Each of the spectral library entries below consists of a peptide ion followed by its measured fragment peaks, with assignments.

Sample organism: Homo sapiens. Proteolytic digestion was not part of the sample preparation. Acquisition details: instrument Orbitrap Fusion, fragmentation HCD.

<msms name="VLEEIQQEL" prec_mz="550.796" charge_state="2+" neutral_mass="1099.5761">
<mz>86.097 525.397 84.081 129.103 525.314 525.564 525.481 173.130 84.045 132.103 525.647 243.136 136.076 525.230 110.072 786.385 969.497 584.335 102.055 525.146 471.249 120.081 201.125 213.161 712.394 671.356 187.145 899.469 185.166 840.452 485.254 101.071 173.483 342.205 197.130 885.469 389.206 517.267 869.517 118.087 372.179 215.141 524.313 523.810 115.087 129.067 556.338 261.146 241.084 159.093 383.232 868.514 531.152 371.195 169.098 259.095 538.344 200.141 538.037 240.100 574.107 546.820 541.798 592.797 564.263 562.703 590.148 240.136 580.940 386.169 783.421 618.197 499.255 558.485 242.152 213.088 258.111 557.331 531.054 526.074 491.805 141.103 205.120 231.172 603.355 226.157 588.179 515.724 557.924 555.369 576.092 557.423 668.863 217.138 521.807 542.283 565.061 537.987 143.118 155.119</mz>
<h>1.00 0.73 0.70 0.68 0.57 0.42 0.37 0.31 0.27 0.27 0.25 0.23 0.22 0.22 0.22 0.20 0.18 0.18 0.17 0.16 0.16 0.16 0.15 0.15 0.14 0.14 0.14 0.13 0.13 0.13 0.12 0.11 0.10 0.09 0.09 0.09 0.09 0.08 0.08 0.08 0.08 0.08 0.08 0.07 0.06 0.06 0.06 0.06 0.06 0.06 0.06 0.06 0.06 0.06 0.06 0.06 0.05 0.05 0.05 0.05 0.05 0.05 0.05 0.05 0.05 0.05 0.05 0.05 0.05 0.04 0.04 0.04 0.04 0.04 0.04 0.04 0.04 0.04 0.04 0.04 0.04 0.04 0.04 0.04 0.04 0.04 0.04 0.04 0.04 0.04 0.04 0.04 0.04 0.04 0.04 0.04 0.04 0.04 0.04 0.04</h>
<annotation>"L/I immonium" "" "" "" "" "" "" "" "E-H2O immonium" "y1" "" "y2-H2O" "" "" "" "" "b8" "b5" "E immonium" "" "b4" "" "" "b2" "b6" "" "" "" "a2" "b7" "" "Q immonium" "" "b3" "" "" "y3" "y4" "" "" "y3-NH3" "" "" "" "" "" "a5" "y2" "" "" "" "" "" "y3-H2O" "" "" "" "" "" "" "" "" "p-H2O++" "" "" "" "" "" "" "int(QQE)" "" "" "y4-H2O" "" "" "" "" "" "" "" "" "" "" "" "" "" "" "" "" "" "" "" "" "" "" "p-NH3++" "" "" "" ""</annotation>
</msms>
Estimated confidence: very strong

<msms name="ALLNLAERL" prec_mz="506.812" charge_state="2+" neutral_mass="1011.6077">
<mz>86.096 715.410 488.283 828.494 157.134 185.129 601.367 228.134 414.751 417.246 298.213 441.264 199.181 525.340 132.102 118.086 84.044 101.071 602.326 698.384 767.429 654.346 288.203 412.256 485.272 185.165 120.081 84.081 895.486 498.299 200.140 129.102 183.113 246.145 226.119 213.160 242.150 229.118 527.327 271.177 375.199 811.467 243.134 526.326 367.234 227.176 201.087 115.086 313.151 175.119 341.219 187.144 253.191 211.108 212.103 299.172 358.198 314.172 295.140 260.161 752.436 342.203 413.240 880.498 354.177 395.229 448.247 197.129 480.319 497.345 585.301 440.753 839.463 384.219 497.805 251.114 102.055 697.400 469.249 410.167 227.103 596.378 269.125 468.246 173.092 471.293 87.055 340.162 636.336 79.489 747.403 786.400 215.139 136.076 296.197 599.359 254.150 284.197 173.128 579.350</mz>
<h>1.00 0.68 0.51 0.51 0.50 0.40 0.26 0.22 0.15 0.13 0.11 0.10 0.10 0.10 0.09 0.09 0.09 0.09 0.09 0.08 0.08 0.08 0.08 0.07 0.07 0.07 0.07 0.07 0.07 0.06 0.06 0.06 0.06 0.06 0.06 0.06 0.06 0.06 0.06 0.05 0.05 0.05 0.05 0.05 0.04 0.04 0.04 0.04 0.04 0.04 0.04 0.04 0.04 0.04 0.04 0.04 0.04 0.03 0.03 0.03 0.03 0.03 0.03 0.03 0.03 0.03 0.03 0.03 0.03 0.03 0.03 0.03 0.03 0.03 0.03 0.02 0.02 0.02 0.02 0.02 0.02 0.02 0.02 0.02 0.02 0.02 0.02 0.02 0.02 0.02 0.02 0.02 0.02 0.02 0.02 0.02 0.02 0.02 0.02 0.02</h>
<annotation>"L/I immonium" "y6" "y4" "y7" "a2" "b2" "y5" "int(LN)" "y7++" "y3" "b3" "b8++" "int(LL-CO)" "b5" "y1" "" "E-H2O immonium" "" "" "y6-NH3" "" "" "y2" "b4" "" "" "" "" "" "p-NH3++" "int(LN-CO)" "" "" "" "" "" "" "" "" "y2-NH3" "" "y7-NH3" "" "" "" "int(LL)" "int(AE)" "" "" "" "int(LLN)" "" "" "" "" "int(NLA)" "" "int(LAE)" "" "" "" "" "" "" "" "b4-NH3" "" "" "" "a5" "" "" "" "" "p-H2O++" "" "E immonium" "y6-H2O" "" "" "" "b6" "" "" "int(AE-CO)" "y8++" "N immonium" "" "" "" "" "" "" "" "" "" "" "" "" "b6-NH3"</annotation>
</msms>
Estimated confidence: very strong

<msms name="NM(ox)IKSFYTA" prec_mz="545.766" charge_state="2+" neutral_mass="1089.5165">
<mz>136.077 191.104 262.088 501.247 900.438 536.766 829.454 181.062 84.081 120.082 86.097 129.103 375.173 716.369 487.249 492.242 737.373 90.056 170.094 173.094 436.725 235.110 87.056 245.061 198.089 719.362 136.070 450.722 207.115 182.070 528.258 311.174 265.121 528.749 513.770 88.040 336.159 1001.488 354.170 526.271 639.357 811.442 84.045 498.277 237.125 191.094 478.243 611.360 153.067 883.413 872.444 722.394 740.404 242.188 262.071 590.303 627.321 555.266 836.437 110.072 527.761 698.355 351.170 233.134 358.147 249.126 84.078 247.147 387.699 266.152 398.175 306.166 609.308 192.105 570.262 445.641 720.355 119.050 709.377 91.055 838.418 572.292 283.147 554.270 100.040 505.264 164.035 313.124 656.276 484.220 865.399 185.166 330.151 181.053 180.114 702.331 445.974 496.744 173.487 173.478</mz>
<h>1.00 0.91 0.82 0.79 0.66 0.59 0.42 0.42 0.41 0.30 0.29 0.27 0.24 0.22 0.19 0.19 0.18 0.17 0.15 0.14 0.13 0.13 0.12 0.11 0.11 0.09 0.08 0.08 0.08 0.08 0.08 0.08 0.08 0.08 0.08 0.07 0.07 0.07 0.07 0.07 0.06 0.06 0.06 0.06 0.06 0.06 0.06 0.06 0.06 0.06 0.05 0.05 0.05 0.05 0.05 0.05 0.05 0.05 0.05 0.05 0.05 0.05 0.05 0.05 0.05 0.04 0.04 0.04 0.04 0.04 0.04 0.04 0.04 0.04 0.04 0.04 0.04 0.04 0.04 0.04 0.04 0.04 0.04 0.04 0.04 0.04 0.04 0.04 0.03 0.03 0.03 0.03 0.03 0.03 0.03 0.03 0.03 0.03 0.03 0.03</h>
<annotation>"Y immonium" "y2" "b2" "b8++" "b7" "p-H2O++" "y7" "" "K-NH3 immonium" "F immonium" "L/I immonium" "" "b3" "y6" "" "b8-H2O++" "b6" "y1" "" "y2-H2O" "" "int(SF)" "a1" "b2-NH3" "b2-CH4SO" "b6-H2O" "" "b7++" "int(SF-CO)" "" "" "b3-CH4SO" "int(YT)" "" "p-CH4SO++" "" "y3-H2O" "b8" "y3" "int(KSFY)" "" "y7-H2O" "" "" "int(YT-CO)" "" "" "" "" "b7-NH3" "a7" "" "" "int(IK)" "" "b5" "" "" "b7-CH4SO" "" "" "y6-H2O" "" "" "b3-NH3" "" "" "" "" "" "int(SFY)" "" "" "" "y5-H2O" "" "" "" "a6" "" "" "b5-H2O" "" "" "" "" "" "" "" "" "" "" "" "" "" "" "" "" "" ""</annotation>
</msms>
Estimated confidence: very strong

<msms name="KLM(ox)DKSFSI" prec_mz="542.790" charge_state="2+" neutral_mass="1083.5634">
<mz>84.081 129.103 86.097 187.145 120.081 215.141 200.104 219.136 524.288 510.794 328.164 101.071 173.130 414.238 132.103 525.276 486.250 257.126 240.100 207.114 84.045 110.072 956.482 431.265 843.399 463.248 173.484 637.276 504.254 239.116 534.282 286.178 183.078 533.789 636.942 197.166 779.399 235.110 414.207 440.254 212.104 146.093 476.831 419.732 866.452 129.067 433.730 632.348 303.205 311.137 892.483 89.071 101.108 581.335 514.304 180.103 468.242 477.244 84.078 507.261 217.131 526.273 242.189 185.130 802.449 527.287 233.167 226.120 454.236 391.168 568.351 263.072 696.361 201.125 171.114 521.278 268.167 244.130 197.130 520.290 325.188 325.225 224.177 341.148 683.360 674.633 136.076 157.134 533.273 502.282 180.114 153.103 230.115 534.235 396.225 712.300 825.385 525.200 971.493 323.137</mz>
<h>1.00 0.75 0.56 0.48 0.47 0.31 0.30 0.26 0.24 0.20 0.19 0.18 0.17 0.16 0.16 0.15 0.15 0.14 0.13 0.12 0.12 0.11 0.11 0.11 0.11 0.11 0.10 0.10 0.10 0.10 0.10 0.10 0.09 0.09 0.09 0.09 0.09 0.08 0.08 0.08 0.07 0.07 0.07 0.07 0.07 0.07 0.07 0.07 0.07 0.07 0.07 0.07 0.06 0.06 0.06 0.06 0.06 0.05 0.05 0.05 0.05 0.05 0.05 0.05 0.05 0.05 0.05 0.05 0.05 0.04 0.04 0.04 0.04 0.04 0.04 0.04 0.04 0.04 0.04 0.04 0.04 0.04 0.04 0.04 0.04 0.04 0.04 0.04 0.04 0.04 0.04 0.03 0.03 0.03 0.03 0.03 0.03 0.03 0.03 0.03</h>
<annotation>"K-NH3 immonium" "" "L/I immonium" "" "F immonium" "" "" "y2" "" "p-CH4SO++" "" "" "" "" "y1" "" "" "" "" "" "" "" "y8" "" "y7" "" "" "" "b4" "" "p-NH3++" "" "" "p-H2O++" "" "" "y7-CH4SO" "" "" "b4-CH4SO" "" "" "" "" "b7" "" "b7++" "b5" "" "" "y8-CH4SO" "" "a1" "y5" "" "" "b8-H2O++" "b8++" "" "" "" "" "b2" "" "b7-CH4SO" "" "" "" "" "int(M(ox)DK)" "b5-CH4SO" "" "y6" "y2-H2O" "" "" "" "" "" "" "" "b3-CH4SO" "b2-H2O" "" "" "" "" "" "" "" "" "" "" "" "" "" "y7-H2O" "" "" ""</annotation>
</msms>
Estimated confidence: very strong

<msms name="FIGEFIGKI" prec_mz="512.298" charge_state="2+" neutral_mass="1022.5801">
<mz>120.081 763.434 233.165 86.096 129.102 261.160 186.124 334.140 317.219 84.081 577.371 132.102 187.071 260.197 447.224 812.354 876.518 430.302 892.484 419.229 891.457 299.208 744.389 446.750 318.181 707.376 745.420 503.292 706.413 84.825 504.246 185.165 594.292 863.460 159.076 300.156 650.349 169.097 143.118 171.113 391.161 173.484 716.394 632.340 289.118 204.134 213.160 279.170 277.118 136.076 173.128 103.054 476.250 118.086 141.102 84.044 102.055 120.085 652.379 496.014 243.171 429.213 147.113 446.277 226.155</mz>
<h>1.00 0.80 0.68 0.62 0.25 0.24 0.18 0.16 0.15 0.09 0.08 0.08 0.07 0.07 0.07 0.07 0.06 0.06 0.05 0.04 0.04 0.04 0.03 0.03 0.03 0.03 0.03 0.03 0.03 0.02 0.02 0.02 0.02 0.02 0.02 0.02 0.02 0.02 0.02 0.02 0.02 0.02 0.02 0.02 0.02 0.02 0.01 0.01 0.01 0.01 0.01 0.01 0.01 0.01 0.01 0.01 0.01 0.01 0.01 0.01 0.01 0.01 0.01 0.01 0.01</h>
<annotation>"F immonium" "y7" "a2" "L/I immonium" "" "b2" "int(GK)" "int(GEF)" "y3" "K-NH3 immonium" "y5" "y1" "int(GE)" "y2" "b4" "" "y8" "y4" "b8" "a4" "" "y3-H2O" "" "b8++" "b3" "b6" "y7-H2O" "p-H2O++" "y6" "" "" "" "b5" "" "int(GE-CO)" "int(IGE)" "" "" "int(IG-CO)" "int(IG)" "" "" "" "" "" "" "" "" "int(EF)" "" "" "" "" "" "" "E-H2O immonium" "E immonium" "" "" "" "y2-NH3" "b4-H2O" "" "int(FIGK)" ""</annotation>
</msms>
Estimated confidence: very strong